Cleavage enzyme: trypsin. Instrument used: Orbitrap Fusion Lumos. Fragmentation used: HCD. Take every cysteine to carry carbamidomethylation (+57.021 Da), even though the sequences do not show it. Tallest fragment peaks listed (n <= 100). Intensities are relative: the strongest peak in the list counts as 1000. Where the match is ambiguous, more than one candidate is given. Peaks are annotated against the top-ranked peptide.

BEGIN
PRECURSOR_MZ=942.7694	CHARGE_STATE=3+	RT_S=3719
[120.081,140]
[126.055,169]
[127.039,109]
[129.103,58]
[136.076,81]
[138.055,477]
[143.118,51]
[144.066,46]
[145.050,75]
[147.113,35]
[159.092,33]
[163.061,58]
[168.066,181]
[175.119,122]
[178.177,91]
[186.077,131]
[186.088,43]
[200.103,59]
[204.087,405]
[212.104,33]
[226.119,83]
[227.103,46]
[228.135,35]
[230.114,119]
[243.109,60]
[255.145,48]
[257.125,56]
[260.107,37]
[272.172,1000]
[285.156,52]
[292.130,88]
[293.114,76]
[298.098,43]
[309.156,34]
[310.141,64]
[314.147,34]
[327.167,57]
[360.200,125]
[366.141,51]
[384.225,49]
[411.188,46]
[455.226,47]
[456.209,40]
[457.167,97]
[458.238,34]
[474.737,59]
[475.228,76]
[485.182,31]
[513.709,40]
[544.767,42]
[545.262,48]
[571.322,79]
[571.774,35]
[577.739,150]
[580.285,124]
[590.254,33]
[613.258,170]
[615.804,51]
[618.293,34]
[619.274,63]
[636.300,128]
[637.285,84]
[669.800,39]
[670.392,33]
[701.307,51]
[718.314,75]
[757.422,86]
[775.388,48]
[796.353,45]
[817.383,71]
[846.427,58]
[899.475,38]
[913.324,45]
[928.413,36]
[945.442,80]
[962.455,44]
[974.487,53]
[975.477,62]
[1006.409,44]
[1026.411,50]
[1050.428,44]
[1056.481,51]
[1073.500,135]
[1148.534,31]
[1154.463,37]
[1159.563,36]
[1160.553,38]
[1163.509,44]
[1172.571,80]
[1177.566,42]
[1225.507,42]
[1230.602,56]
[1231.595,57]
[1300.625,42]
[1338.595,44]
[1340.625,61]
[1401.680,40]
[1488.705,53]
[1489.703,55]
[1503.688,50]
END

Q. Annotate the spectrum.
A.
mz,ion
175.119,y1
360.200,y3
475.228,y4
590.254,y5
718.314,y6
817.383,y7
945.442,y8
1073.500,y9
1172.571,y10
1300.625,y11
1401.680,y12
1488.705,y13
298.098,b2
913.324,b7
457.167,b7^2+
1026.411,b8
513.709,b8^2+
1154.463,b9
577.739,b9^2+
1225.507,b10
613.258,b10^2+
1338.595,b11
669.800,b11^2+
928.413,y8-NH3
1056.481,y9-NH3
136.076,Y immonium
1489.703,y13 iso1

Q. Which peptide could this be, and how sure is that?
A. HCAYEHDIQALSTQVQQVQDDGQR
P(correct): 0.99